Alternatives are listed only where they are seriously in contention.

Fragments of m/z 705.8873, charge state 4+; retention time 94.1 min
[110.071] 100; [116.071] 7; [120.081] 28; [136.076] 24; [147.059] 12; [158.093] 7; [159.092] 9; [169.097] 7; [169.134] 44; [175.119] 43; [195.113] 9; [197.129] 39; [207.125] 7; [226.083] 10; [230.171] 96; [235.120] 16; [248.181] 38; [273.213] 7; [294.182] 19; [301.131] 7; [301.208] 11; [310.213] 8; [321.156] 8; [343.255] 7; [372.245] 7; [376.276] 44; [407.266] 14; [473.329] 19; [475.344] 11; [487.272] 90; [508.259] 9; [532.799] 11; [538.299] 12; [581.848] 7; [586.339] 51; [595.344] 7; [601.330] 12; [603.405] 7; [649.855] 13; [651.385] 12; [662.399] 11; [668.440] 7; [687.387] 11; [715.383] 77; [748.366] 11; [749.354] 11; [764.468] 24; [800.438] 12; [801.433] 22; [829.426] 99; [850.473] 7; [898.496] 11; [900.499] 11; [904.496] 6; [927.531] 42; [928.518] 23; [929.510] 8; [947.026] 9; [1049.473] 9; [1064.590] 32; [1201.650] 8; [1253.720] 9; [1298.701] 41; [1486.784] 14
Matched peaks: 175.119 y1 +R | 538.299 y4 +SIY | 651.385 y5 +I | 764.468 y6 +L | 927.531 y7 +Y | 1064.590 y8 +H | 532.799 y8++ | 1201.650 y9 +H | 601.330 y9++ | 1298.701 y10 +P | 649.855 y10++ | 1486.784 y12 +ST | 800.438 y13++ +I | 898.496 y15++ +PV | 947.026 y16++ +P | 301.208 b1 +[TMT6plex]-A | 372.245 b2 +A | 487.272 b3 +D | 586.339 b4 +V | 715.383 b5 +E | 829.426 b6 +N | 158.093 y1-NH3 | 321.156 y2-NH3 | 273.213 a1 | 687.387 a5 | 801.433 a6 | 169.134 VP-CO internal | 195.113 PP internal | 197.129 VP internal | 207.125 PH-CO internal | 235.120 PH internal | 294.182 VPP internal | 301.131 HY internal | 310.213 PVI internal | 407.266 PPVI internal | 595.344 PPVIST internal | 110.071 Imm-H | 136.076 Imm-Y | 230.171 intact tag
Proposed peptides:
* [TMT6plex]-AADVENVPPVISTPHHYLISIYR (0.99)
Mods: a TMT 6/10/11-plex tag on the N-terminus
Formula: C127[13C]4H203N32[15N]O36
Calculated mass: 2819.5173 Da
Precursor error: +1.0 ppm
Bonds covered: 18 of 22
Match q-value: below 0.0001
Source protein: AP-3 complex subunit mu-1 (AP3M1, Q9Y2T2)
Position in protein: 39-61
Species: Homo sapiens
Precursor neutral mass: 2819.520 Da

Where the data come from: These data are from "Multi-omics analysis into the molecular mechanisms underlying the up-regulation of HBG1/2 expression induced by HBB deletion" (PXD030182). The biological source of the sample is Homo sapiens. FASP trypsin digestion, 6-plex TMT labelling, HPLC peptide fractionation, TiO2 phosphopeptide enrichment; nano-LC (EASY-nLC 1000) C18 gradient with formic acid/acetonitrile, Orbitrap Exploris 480, DDA top-15 HCD. Sample details: strain: HUDEP2; material: cells; mixed conditions: wild type and HBB knockout. Protein digestion was performed with trypsin. The spectra were recorded with HCD fragmentation.